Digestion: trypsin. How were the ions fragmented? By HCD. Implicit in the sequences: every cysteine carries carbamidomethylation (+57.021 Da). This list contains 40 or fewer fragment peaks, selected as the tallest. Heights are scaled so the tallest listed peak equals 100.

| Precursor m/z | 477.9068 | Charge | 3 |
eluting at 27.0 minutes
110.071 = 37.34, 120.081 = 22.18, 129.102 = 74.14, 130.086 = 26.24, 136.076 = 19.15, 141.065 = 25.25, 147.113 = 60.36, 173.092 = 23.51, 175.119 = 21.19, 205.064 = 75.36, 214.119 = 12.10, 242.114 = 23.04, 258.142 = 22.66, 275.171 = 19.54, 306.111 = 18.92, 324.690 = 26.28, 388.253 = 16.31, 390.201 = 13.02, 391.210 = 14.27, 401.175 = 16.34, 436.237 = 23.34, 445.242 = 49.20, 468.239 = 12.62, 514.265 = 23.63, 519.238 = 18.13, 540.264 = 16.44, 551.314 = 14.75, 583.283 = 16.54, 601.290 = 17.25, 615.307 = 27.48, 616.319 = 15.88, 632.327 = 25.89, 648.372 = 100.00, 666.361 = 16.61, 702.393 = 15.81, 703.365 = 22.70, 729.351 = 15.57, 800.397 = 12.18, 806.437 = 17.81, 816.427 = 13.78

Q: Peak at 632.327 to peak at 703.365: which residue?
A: Peak-to-peak difference 71.038; matches alanine (A), residue mass 71.037.

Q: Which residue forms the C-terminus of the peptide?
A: It is lysine (K).

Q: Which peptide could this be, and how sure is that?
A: DRELSQALENEK - confident

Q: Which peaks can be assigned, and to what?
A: 147.113 is y1; 390.201 is y3; 519.238 is y4; 632.327 is y5; 703.365 is y6; 401.175 is b3; 514.265 is b4; 601.290 is b5; 729.351 is b6; 800.397 is b7; 129.102 is y1-H2O; 130.086 is y1-NH3; 258.142 is y2-H2O; 615.307 is y5-NH3; 583.283 is b5-H2O

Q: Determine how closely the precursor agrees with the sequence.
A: A theoretical m/z of 477.9073 puts the error at -1.1 ppm.

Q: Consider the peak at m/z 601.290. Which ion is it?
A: The peak at m/z 601.290 belongs to b5, i.e. the first 5 residues (DRELS), charge 1+.